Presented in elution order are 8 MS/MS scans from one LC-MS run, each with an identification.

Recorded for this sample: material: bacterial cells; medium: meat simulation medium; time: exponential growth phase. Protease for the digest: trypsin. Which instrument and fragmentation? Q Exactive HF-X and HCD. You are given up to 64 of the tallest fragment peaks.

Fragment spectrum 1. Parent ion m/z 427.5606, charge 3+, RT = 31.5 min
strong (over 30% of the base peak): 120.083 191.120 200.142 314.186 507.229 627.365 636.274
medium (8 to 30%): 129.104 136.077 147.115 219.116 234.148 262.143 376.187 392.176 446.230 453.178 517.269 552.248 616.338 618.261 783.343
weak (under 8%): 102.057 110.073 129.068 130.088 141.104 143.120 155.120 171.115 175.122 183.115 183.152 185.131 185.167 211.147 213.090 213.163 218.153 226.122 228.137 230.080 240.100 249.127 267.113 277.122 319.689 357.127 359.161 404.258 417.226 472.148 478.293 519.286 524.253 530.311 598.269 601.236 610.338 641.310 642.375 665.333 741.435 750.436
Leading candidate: HEGEVIVAPDSK
Conf.: 0.90
Peak labels:
147.115 → y1
234.148 → y2
446.230 → y4
517.269 → y5
616.338 → y6
267.113 → b2
453.178 → b4
552.248 → b5
665.333 → b6
129.104 → y1-H2O
130.088 → y1-NH3
524.253 → a5
102.057 → immonium E
110.073 → immonium H
Further peaks fit a co-eluting peptide: AFEMNDK, 2+, precursor 427.70. Ions: b2 219.116, y2 262.143, y3 376.187, y4 507.229, y5 636.274, y6 783.343

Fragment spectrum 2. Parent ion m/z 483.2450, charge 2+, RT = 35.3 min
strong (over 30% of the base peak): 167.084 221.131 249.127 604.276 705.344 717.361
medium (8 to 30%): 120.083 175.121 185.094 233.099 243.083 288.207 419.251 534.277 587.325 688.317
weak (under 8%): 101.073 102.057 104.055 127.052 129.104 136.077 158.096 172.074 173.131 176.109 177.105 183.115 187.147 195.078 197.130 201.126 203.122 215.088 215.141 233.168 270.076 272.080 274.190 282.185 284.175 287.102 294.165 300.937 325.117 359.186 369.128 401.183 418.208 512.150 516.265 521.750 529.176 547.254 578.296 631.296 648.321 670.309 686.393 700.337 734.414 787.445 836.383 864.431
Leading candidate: TFLGENER
Conf.: 0.99
Peak labels:
175.121 → y1
418.208 → y3
547.254 → y4
604.276 → y5
717.361 → y6
359.186 → y6++
864.431 → y7
249.127 → b2
158.096 → y1-NH3
401.183 → y3-NH3
700.337 → y6-NH3
221.131 → a2
102.057 → immonium E
120.083 → immonium F
Further peaks fit a co-eluting peptide: EMGNDMIR, 2+, precursor 483.22. Ions: y2 288.207, y3 419.251, y4 534.277, y5 648.321, y6 705.344, y7 836.383

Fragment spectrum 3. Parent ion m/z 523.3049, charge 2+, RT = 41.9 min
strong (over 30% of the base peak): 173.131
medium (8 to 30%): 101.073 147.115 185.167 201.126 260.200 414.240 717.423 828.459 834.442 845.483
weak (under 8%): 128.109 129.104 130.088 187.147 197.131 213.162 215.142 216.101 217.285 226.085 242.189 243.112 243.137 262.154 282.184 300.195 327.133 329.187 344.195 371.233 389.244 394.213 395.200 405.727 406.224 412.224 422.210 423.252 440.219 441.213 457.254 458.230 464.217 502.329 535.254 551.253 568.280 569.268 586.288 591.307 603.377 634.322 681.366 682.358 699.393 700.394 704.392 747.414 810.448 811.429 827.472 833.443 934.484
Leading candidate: SIQNTLEIK
Conf.: 0.99
Peak labels:
147.115 → y1
260.200 → y2
389.244 → y3
502.329 → y4
603.377 → y5
717.423 → y6
845.483 → y7
201.126 → b2
329.187 → b3
129.104 → y1-H2O
130.088 → y1-NH3
242.189 → y2-H2O
371.233 → y3-H2O
700.394 → y6-NH3
827.472 → y7-H2O
828.459 → y7-NH3
414.240 → y7-H2O++
173.131 → a2
187.147 → internal TL-CO
197.131 → internal TL-H2O
215.142 → internal TL
216.101 → internal NT
243.112 → internal QN
243.137 → internal LE
458.230 → internal NTLE
101.073 → immonium Q
Further peaks fit a co-eluting peptide: VLSLVASDSR, 2+, precursor 523.80. Ions: b2 213.162, y2 262.154, b3 300.195, y4 464.217, y5 535.254, y6 634.322, y7 747.414, y8 834.442

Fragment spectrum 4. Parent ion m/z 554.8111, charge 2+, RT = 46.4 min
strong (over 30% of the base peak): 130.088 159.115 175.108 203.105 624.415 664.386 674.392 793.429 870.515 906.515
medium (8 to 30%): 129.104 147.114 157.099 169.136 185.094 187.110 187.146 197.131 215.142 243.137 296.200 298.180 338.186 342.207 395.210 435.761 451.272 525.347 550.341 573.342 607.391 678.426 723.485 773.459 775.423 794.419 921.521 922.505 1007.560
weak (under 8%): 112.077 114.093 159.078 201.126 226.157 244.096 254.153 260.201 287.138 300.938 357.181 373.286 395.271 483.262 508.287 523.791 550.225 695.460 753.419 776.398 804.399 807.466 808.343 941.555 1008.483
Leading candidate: TTIENVLYR
Conf.: 0.99
Peak labels:
338.186 → y2
451.272 → y3
550.341 → y4
664.386 → y5
793.429 → y6
906.515 → y7
1007.560 → y8
203.105 → b2
775.423 → y6-H2O
776.398 → y6-NH3
185.094 → b2-H2O
298.180 → b3-H2O
753.419 → b7-H2O
175.108 → a2
357.181 → internal IEN
Further peaks fit a co-eluting peptide: SKLPVVVAPVTGQLQK, 3+, precursor 555.35. Ions: y1 147.114, b5 525.347, y5 573.342, b6 624.415, y6 674.392, b7 723.485, y7 773.459, y8 870.515, y9 941.555

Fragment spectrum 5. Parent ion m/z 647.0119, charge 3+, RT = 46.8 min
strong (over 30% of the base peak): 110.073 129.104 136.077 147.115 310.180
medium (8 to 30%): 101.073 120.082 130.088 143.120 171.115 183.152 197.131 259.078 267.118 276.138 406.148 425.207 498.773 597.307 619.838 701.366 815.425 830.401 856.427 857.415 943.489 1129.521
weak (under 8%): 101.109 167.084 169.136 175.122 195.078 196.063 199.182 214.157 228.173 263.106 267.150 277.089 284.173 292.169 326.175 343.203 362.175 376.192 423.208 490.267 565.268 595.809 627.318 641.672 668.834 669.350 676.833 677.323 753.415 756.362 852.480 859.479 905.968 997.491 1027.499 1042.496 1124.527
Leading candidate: KVDFIAANHIEYIDYK
Conf.: 0.99
Peak labels:
147.115 → y1
310.180 → y2
425.207 → y3
830.401 → y6
943.489 → y7
668.834 → y11++
856.427 → y14++
905.968 → y15++
228.173 → b2
343.203 → b3
490.267 → b4
859.479 → b8
498.773 → b9++
619.838 → b11++
701.366 → b12++
815.425 → b14++
129.104 → y1-H2O
130.088 → y1-NH3
292.169 → y2-H2O
326.175 → b3-NH3
101.109 → a1
263.106 → internal DF
362.175 → internal VDF
376.192 → internal DFI
110.073 → immonium H
120.082 → immonium F
136.077 → immonium Y
Further peaks fit a co-eluting peptide: EM(ox)FFQISGQTEDDLHK, 3+, precursor 647.64. Ions: b2 277.089, y2 284.173, y5 627.318, y6 756.362, y7 857.415, y9 1042.496, y10 1129.521

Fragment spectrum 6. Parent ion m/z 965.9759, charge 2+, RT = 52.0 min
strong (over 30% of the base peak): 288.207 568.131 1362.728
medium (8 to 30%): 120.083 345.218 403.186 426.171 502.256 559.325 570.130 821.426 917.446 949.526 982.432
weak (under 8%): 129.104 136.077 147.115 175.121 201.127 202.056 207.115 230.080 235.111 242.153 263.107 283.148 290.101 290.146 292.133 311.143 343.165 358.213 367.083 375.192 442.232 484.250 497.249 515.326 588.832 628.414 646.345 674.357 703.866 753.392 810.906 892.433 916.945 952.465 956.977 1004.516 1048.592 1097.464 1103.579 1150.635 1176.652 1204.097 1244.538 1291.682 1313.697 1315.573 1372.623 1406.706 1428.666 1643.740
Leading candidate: FYDVDDGAVKFDGVDIR
Conf.: 0.99
Peak labels:
175.121 → y1
288.207 → y2
559.325 → y5
674.357 → y6
821.426 → y7
949.526 → y8
1048.592 → y9
1176.652 → y11
588.832 → y11++
1291.682 → y12
646.345 → y12++
1406.706 → y13
703.866 → y13++
753.392 → y14++
810.906 → y15++
892.433 → y16++
311.143 → b2
426.171 → b3
982.432 → b9
1372.623 → b12
1643.740 → b15
283.148 → a2
956.977 → precursor-H2O++
343.165 → internal DGAV
120.083 → immonium F
136.077 → immonium Y

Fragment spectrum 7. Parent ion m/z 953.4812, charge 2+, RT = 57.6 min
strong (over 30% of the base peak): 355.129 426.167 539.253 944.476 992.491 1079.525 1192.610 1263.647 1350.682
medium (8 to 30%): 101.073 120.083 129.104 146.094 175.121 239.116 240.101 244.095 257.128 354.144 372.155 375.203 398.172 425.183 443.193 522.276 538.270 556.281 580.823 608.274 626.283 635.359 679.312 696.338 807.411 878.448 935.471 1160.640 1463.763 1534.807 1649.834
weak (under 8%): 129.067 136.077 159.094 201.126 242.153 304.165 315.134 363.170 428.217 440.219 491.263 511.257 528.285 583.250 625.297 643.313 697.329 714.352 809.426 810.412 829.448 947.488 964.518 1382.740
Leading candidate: QQDALSALSGGAGDLFAER
Conf.: 0.99
Peak labels:
175.121 → y1
304.165 → y2
375.203 → y3
522.276 → y4
635.359 → y5
807.411 → y7
878.448 → y8
935.471 → y9
992.491 → y10
1079.525 → y11
1192.610 → y12
1263.647 → y13
1350.682 → y14
1463.763 → y15
1534.807 → y16
1649.834 → y17
257.128 → b2
372.155 → b3
443.193 → b4
556.281 → b5
643.313 → b6
714.352 → b7
239.116 → b2-H2O
240.101 → b2-NH3
354.144 → b3-H2O
355.129 → b3-NH3
425.183 → b4-H2O
426.167 → b4-NH3
538.270 → b5-H2O
539.253 → b5-NH3
625.297 → b6-H2O
626.283 → b6-NH3
696.338 → b7-H2O
697.329 → b7-NH3
809.426 → b8-H2O
810.412 → b8-NH3
101.073 → a1
528.285 → a5
944.476 → precursor-H2O++
129.067 → internal GA
201.126 → internal LS
244.095 → internal QD
315.134 → internal QDA
428.217 → internal QDAL
120.083 → immonium F

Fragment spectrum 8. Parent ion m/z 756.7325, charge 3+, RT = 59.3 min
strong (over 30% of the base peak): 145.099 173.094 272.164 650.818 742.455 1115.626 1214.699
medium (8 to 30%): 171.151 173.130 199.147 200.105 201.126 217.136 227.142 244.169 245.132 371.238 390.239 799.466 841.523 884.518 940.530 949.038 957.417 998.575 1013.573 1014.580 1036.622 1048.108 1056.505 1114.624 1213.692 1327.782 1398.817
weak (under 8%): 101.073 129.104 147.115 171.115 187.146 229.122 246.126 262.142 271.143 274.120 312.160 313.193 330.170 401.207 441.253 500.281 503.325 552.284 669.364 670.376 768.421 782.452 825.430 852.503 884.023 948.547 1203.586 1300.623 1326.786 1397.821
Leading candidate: ISEMTDNEAQIAIEIHNLVK
Conf.: 0.90
Peak labels:
147.115 → y1
852.503 → y7
1036.622 → y9
201.126 → b2
330.170 → b3
129.104 → y1-H2O
312.160 → b3-H2O
173.130 → a2
101.073 → immonium Q